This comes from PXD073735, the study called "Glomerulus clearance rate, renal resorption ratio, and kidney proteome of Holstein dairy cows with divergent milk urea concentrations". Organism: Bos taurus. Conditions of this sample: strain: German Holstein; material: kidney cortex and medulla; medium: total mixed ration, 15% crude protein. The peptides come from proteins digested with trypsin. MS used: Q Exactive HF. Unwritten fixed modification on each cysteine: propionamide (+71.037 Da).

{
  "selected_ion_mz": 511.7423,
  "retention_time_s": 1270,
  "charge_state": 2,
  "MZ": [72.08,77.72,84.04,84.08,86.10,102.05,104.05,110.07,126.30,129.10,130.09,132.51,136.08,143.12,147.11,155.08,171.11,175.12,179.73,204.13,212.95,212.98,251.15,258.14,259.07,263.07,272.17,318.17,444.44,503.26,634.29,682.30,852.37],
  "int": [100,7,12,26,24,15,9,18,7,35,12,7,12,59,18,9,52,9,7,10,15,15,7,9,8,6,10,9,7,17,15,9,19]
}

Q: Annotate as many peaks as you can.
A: 147.11 (y1 +K) | 204.13 (y2 +G) | 318.17 (y3 +N) | 503.26 (y5 +AN) | 634.29 (y6 +M) | 852.37 (y8 +SM) | 171.11 (b2 +VA) | 258.14 (b3 +S) | 129.10 (y1-H2O) | 130.09 (y1-NH3) | 143.12 (a2) | 72.08 (V immonium) | 84.08 (K-NH3 immonium) | 104.05 (M immonium)

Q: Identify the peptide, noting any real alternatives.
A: VASMMANNGK - firm

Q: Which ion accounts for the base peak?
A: Ion: V immonium. m/z: 72.08. Corresponds to the immonium ion of valine.

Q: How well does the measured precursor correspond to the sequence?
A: The error is +1.5 ppm, given a calculated m/z of 511.7415.

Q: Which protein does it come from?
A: Phospholipase B-like 1 (PLBD1, Q9GL30), residues 325 to 334.

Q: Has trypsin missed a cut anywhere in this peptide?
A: No site was missed.